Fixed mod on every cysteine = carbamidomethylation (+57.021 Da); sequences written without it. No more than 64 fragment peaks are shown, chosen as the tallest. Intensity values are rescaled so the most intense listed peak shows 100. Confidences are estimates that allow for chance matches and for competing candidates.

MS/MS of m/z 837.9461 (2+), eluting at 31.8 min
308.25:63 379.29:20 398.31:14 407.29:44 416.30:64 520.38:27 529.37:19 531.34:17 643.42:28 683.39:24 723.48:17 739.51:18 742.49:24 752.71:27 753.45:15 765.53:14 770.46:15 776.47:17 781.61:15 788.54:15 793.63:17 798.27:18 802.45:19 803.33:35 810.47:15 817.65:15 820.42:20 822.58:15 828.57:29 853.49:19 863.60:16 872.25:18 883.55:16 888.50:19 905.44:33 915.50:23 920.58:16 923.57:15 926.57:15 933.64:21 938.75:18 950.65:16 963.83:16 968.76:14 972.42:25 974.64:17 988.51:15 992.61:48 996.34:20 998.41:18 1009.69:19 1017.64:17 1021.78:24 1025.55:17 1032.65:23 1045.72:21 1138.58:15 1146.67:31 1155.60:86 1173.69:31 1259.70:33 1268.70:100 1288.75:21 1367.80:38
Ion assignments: y4 (416.30), y5 +L (529.37), y6 +N (643.42), y7 +V (742.49), y8 +Y (905.44), y9 +S (992.61), y10 +Y (1155.60), y11 +I (1268.70), y12 +V (1367.80), y14^2 +GH (781.61), b3 +LGH (308.25), b4 +V (407.29), b5 +I (520.38), b6 +Y (683.39), b7 +S (770.46), b8 +Y (933.64), b9 +V (1032.65), b10 +N (1146.67), b11 +L (1259.70), y4-H2O (398.31), y8-NH3 (888.50), y10-NH3 (1138.58), b8-H2O (915.50), a4 (379.29)
Best hit: LGHVIYSYVNLPDGK [confident, 99%]
Modified residues: none
Calculated monoisotopic mass: 1673.8777 Da
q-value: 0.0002
Observed mass: 1673.878 Da
Order taken from the database: G2-H3, P12-K15

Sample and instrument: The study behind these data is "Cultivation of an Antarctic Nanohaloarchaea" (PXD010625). Experimental condition: run type: fraction series; organism: Candidatus Nanohaloarchaeum antarcticus with Halorubrum lacusprofundi (enrichment co-culture); material: cells (whole cell protein extract); extract: SDS-PAGE gel slice, in-gel trypsin digest; fraction: gel slice 52-95 kDa. Protease for the digest: trypsin. The instrument in this experiment was Orbitrap Fusion Lumos. Fragment m/z values are accurate only to about 0.5.